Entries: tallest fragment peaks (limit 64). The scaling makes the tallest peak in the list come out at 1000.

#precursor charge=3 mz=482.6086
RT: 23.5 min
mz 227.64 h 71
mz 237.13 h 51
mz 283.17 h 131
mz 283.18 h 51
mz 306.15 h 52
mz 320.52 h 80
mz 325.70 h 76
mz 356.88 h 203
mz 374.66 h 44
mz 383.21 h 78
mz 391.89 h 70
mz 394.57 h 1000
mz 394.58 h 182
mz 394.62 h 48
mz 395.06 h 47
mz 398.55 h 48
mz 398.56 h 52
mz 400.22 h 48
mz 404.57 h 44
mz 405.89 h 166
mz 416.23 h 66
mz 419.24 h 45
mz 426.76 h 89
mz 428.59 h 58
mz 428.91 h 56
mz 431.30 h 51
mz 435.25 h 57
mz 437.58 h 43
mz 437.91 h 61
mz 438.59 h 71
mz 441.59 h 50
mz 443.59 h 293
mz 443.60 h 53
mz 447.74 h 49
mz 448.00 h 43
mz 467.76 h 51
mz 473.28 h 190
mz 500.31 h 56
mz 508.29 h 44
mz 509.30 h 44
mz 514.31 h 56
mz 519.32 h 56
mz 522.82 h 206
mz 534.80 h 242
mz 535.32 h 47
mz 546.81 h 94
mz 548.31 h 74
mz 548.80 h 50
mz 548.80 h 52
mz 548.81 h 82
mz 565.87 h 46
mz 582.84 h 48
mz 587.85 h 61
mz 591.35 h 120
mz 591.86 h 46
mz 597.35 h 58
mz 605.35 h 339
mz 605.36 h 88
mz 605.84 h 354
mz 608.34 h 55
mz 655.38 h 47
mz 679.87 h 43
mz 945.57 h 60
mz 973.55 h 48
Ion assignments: b(2) (237.13), b(3)-H2O (306.15), b(4)-H2O (419.24), b(9)++ (548.80), b(10)++ (605.35), b(10)++ M+1 (605.84)
Best match: HVSINKRNFLFA, probability 90%
Molecular formula: C67H104N20O16; Calculated mass: 1444.7939 Da; Precursor error: +6.9 ppm; Backbone bonds with an ion: 3 of 11; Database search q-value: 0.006; Taxon: Mus musculus; Order taken from the database: H1-V2, S3-F9, F11-A12

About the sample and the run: The analysed material came from Mus musculus. The study builds a DIA-MS peptidomics workflow for mouse plasma, using organ-derived peptides to make empirical spectral libraries. Peptide extracts from plasma and eleven organs were acquired by DDA and DIA, used to build libraries, and then applied to plasma DIA data. Sample conditions: material: hippocampus; extract: endogenous peptide extract. Take into account that no protease digestion was applied to these peptides. The instrument used was timsTOF HT.